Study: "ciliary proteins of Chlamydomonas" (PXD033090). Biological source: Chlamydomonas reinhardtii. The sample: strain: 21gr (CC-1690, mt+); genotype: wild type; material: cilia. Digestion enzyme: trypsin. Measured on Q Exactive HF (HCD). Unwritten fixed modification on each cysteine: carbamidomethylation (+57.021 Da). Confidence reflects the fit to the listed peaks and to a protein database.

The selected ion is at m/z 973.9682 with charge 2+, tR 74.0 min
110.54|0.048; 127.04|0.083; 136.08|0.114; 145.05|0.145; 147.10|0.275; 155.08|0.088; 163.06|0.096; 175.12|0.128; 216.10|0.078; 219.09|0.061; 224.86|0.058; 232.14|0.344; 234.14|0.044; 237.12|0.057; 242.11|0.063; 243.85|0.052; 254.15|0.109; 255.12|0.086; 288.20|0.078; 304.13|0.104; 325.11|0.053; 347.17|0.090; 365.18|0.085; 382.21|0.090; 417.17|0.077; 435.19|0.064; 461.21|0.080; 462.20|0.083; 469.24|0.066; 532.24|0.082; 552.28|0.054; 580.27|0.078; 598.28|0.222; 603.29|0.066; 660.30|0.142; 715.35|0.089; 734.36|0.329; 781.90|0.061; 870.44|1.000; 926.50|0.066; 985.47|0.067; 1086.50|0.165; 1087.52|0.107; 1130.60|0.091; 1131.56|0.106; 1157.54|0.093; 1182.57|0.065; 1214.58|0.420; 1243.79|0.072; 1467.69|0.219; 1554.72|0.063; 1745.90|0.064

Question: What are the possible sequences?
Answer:
1. YTGASPGVGATDPLGAANDGR | 0.99

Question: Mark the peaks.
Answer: 136.08 [immonium Y] | 155.08 [PG internal] | 175.12 [y1] | 216.10 [GAS internal] | 232.14 [y2] | 237.12 [a2] | 242.11 [SPG internal] | 254.15 [PGV internal] | 304.13 [b3-H2O] | 347.17 [y3] | 382.21 [PGVGA internal] | 461.21 [y4] | 462.20 [b5-H2O] | 532.24 [y5] | 603.29 [y6] | 660.30 [y7] | 715.35 [b8-H2O] | 734.36 [y16^2] | 870.44 [y9] | 985.47 [y10] | 1086.50 [y11] | 1157.54 [y12] | 1214.58 [y13]

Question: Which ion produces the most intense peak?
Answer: The peak at m/z 870.44 is the ion y9, which here means the last 9 residues (PLGAANDGR), charge 1+.

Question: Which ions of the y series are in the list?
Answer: y1, y2, y3, y4, y5, y6, y7, y9, y10, y11, y12, y13 and y16.

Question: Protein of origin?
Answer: non-specific serine/threonine protein kinase (CHLRE_16g661100v5, A0A2K3CTL5), residues 488 to 508.